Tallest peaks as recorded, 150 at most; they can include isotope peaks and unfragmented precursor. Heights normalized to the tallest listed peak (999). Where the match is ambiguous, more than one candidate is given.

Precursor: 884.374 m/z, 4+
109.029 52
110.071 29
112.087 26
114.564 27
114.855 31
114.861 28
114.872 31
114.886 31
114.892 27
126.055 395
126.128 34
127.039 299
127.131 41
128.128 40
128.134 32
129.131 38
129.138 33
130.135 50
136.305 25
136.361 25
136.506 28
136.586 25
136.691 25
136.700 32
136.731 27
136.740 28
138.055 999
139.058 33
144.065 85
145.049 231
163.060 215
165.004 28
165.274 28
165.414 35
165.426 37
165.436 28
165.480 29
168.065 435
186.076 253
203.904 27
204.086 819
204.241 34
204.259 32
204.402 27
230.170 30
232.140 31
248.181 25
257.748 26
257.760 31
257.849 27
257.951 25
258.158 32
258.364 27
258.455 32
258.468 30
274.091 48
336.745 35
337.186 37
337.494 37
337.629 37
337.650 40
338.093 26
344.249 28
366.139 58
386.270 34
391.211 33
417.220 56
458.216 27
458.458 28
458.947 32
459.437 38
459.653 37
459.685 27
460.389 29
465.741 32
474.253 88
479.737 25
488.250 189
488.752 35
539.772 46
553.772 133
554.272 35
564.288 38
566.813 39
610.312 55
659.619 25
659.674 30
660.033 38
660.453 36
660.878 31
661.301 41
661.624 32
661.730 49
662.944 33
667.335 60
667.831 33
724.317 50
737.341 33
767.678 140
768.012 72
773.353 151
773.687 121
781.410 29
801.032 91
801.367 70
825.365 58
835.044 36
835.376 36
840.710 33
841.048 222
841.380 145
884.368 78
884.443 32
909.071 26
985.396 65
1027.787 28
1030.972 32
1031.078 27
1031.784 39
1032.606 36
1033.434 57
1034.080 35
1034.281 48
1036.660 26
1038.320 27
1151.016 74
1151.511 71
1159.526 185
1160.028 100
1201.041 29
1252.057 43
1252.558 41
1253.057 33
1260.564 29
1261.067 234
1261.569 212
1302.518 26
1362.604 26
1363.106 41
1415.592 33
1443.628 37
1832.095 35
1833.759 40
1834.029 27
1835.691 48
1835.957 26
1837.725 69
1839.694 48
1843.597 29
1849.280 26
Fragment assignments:
232.14,y2 +GR
417.22,y4 +GQ
564.29,y5 +F
724.32,y6 +C(+57.02)
825.37,y7 +T
985.40,y8 +C(+57.02)
386.27,b1 +(+229.16)-R
781.41,b4 +HEE
391.21,b4(2+)
488.25,b6(2+) +GH
553.77,b7(2+) +M
610.31,b8(2+) +L
667.34,b9(2+) +N
138.06,HexNAc fragment
144.07,HexNAc fragment
168.07,HexNAc-2H2O
186.08,HexNAc-H2O
204.09,HexNAc
366.14,HexHexNAc
773.35,Y0(3+)
841.05,Y1(3+)
1159.53,Y0(2+)
1261.07,Y1(2+)
1443.63,Y3(2+)
884.37,prec(4+)
110.07,imm(H)
112.09,imm(R-NH3)
230.17,intact tag
126.13,tag reporter
127.13,tag reporter
128.13,tag reporter
128.13,tag reporter
129.13,tag reporter
129.14,tag reporter
130.14,tag reporter
139.06,HexNAc fragment+i
488.75,b6(2+)+i
554.27,b7(2+)+i
667.83,b9(2+)+i
773.69,Y0(3+)+i
841.38,Y1(3+)+i
1160.03,Y0(2+)+i
1261.57,Y1(2+)+i
Leading candidate: (+229.16)-RHEEGHMLN(+1216.42)C(+57.02)TC(+57.02)FGQGR, probability 0.90
PTMs: a TMT 6/10/11-plex tag on the N-terminus, an N-glycan of composition HexNAc2Hex5 on N9, carbamidomethylation on C10 and carbamidomethylation on C12
Intensity explained: 53%
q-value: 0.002
Protein match: Fibronectin (Fn1, P11276)
Location: 534-550
Organism: Mus musculus
Precursor neutral mass: 3533.467 Da
Order taken from the database: H2-E4, G5-H6, G14-Q15, G16-R17

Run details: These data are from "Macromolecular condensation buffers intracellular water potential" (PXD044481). Sample origin: Mus musculus. Sample conditions: material: primary lung fibroblasts; tmt channels: control, hypoosmotic, hyperosmotic, low temperature, high temperature (duplicates) mixed in one run. Digestion was done with trypsin. The fragmentation method was HCD, and the measurements were made on Q Exactive.